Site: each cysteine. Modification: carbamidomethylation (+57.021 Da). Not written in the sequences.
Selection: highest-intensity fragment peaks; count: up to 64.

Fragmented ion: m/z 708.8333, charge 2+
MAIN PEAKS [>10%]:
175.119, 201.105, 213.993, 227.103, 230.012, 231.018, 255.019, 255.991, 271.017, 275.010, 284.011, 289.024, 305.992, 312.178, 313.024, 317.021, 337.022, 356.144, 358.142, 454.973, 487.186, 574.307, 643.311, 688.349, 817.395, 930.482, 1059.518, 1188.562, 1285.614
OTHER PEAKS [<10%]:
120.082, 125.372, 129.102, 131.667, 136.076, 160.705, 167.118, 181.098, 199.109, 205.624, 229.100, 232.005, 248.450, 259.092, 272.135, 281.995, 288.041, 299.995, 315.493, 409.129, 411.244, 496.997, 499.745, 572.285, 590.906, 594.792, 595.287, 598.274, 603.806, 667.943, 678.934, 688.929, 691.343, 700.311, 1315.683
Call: MPEEIENYVHR (prob. 99%)
PTMs: none; Elemental formula: C61H93N17O20S; Monoisotopic mass: 1415.6503 Da; Precursor error: +1.2 ppm; Cleavages seen: 10 of 10; From protein: Probable ATP-dependent RNA helicase DDX41 (DDX41, Q9UJV9); Species: Homo sapiens; Observed mass: 1415.652 Da; Order not shown by the fragments: none
Matched peaks: y1 at 175.119; y2 at 312.178; y3 at 411.244; y4 at 574.307; y5 at 688.349; y6 at 817.395; y7 at 930.482; y8 at 1059.518; y9 at 1188.562; y9^2+ at 594.792; y10 at 1285.614; y10^2+ at 643.311; b2 at 229.100; b3 at 358.142; b4 at 487.186; a2 at 201.105; p-NH3^2+ at 700.311; PE-CO internal at 199.109; PE internal at 227.103; EE internal at 259.092; PEE internal at 356.144; PEEIE internal at 598.274; imm Y at 136.076

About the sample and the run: This sample is of Homo sapiens origin. The fragmentation method was HCD.